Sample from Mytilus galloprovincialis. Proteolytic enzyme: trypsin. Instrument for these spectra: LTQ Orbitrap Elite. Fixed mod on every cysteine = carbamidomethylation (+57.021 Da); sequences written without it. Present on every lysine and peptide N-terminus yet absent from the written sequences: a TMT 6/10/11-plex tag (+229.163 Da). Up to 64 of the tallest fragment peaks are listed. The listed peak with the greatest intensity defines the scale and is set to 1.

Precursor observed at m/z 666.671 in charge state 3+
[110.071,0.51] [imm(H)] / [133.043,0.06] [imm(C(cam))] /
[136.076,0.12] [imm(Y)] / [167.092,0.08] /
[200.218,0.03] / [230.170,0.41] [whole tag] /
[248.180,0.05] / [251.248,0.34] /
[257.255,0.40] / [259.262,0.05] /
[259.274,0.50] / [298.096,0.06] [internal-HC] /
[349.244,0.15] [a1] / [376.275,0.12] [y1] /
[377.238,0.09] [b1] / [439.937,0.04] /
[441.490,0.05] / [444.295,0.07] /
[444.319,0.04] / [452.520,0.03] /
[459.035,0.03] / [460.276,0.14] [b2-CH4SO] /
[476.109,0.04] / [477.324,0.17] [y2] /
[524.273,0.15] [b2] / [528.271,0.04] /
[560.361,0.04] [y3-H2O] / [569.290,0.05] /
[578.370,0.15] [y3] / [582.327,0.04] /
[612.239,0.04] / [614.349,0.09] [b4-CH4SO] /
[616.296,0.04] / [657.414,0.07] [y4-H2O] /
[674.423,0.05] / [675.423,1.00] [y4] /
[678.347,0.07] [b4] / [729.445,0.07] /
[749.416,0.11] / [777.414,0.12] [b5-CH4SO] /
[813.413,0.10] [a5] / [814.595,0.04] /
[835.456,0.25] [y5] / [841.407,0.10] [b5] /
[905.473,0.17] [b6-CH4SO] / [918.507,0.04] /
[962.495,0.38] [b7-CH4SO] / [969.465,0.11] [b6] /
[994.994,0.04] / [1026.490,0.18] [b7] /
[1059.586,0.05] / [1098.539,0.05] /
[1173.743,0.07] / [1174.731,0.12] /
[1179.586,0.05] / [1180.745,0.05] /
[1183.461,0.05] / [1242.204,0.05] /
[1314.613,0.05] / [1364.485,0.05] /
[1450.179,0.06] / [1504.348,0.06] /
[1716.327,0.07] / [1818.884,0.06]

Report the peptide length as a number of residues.
Number of residues: 13.

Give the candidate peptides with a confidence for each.
1. FM[Oxidation]PGYQGHCPTTK (confidence 0.99)

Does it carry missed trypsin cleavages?
Missed sites: 0.